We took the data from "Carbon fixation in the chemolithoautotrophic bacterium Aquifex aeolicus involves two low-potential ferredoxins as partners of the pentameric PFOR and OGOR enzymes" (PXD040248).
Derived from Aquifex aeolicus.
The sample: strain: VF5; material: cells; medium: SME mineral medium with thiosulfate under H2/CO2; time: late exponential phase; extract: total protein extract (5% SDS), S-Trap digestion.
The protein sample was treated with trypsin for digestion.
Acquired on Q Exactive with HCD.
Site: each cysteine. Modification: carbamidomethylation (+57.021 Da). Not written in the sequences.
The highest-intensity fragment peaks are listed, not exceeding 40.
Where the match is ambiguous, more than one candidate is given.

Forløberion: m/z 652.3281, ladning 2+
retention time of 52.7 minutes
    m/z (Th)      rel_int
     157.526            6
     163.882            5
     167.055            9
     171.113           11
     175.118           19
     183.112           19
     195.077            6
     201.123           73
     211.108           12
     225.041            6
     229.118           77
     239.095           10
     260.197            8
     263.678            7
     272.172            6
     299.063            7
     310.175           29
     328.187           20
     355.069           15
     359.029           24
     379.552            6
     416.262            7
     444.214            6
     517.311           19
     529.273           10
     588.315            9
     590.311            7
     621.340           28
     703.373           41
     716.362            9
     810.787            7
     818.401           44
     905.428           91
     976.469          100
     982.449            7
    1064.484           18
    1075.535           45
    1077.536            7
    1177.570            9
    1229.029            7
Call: EVVASDGETLQR
Estimated confidence: very strong
PTMs: none; Calculated mass: 1302.6416 Da; Protein: TldD protein (tldD, O67819); Observed mass: 1302.642 Da; Residues whose order the peaks leave open: E1-V2, G7-E8, L10-Q11
Fragment ions:
internal-VA: 171.113
y1: 175.118
a2: 201.123
b2-H2O: 211.108
b2: 229.118
b3-H2O: 310.175
b3: 328.187
y3: 416.262
y8-H2O++: 444.214
y4: 517.311
y10-H2O++: 529.273
y6: 703.373
y7: 818.401
y8: 905.428
y9: 976.469
y10: 1075.535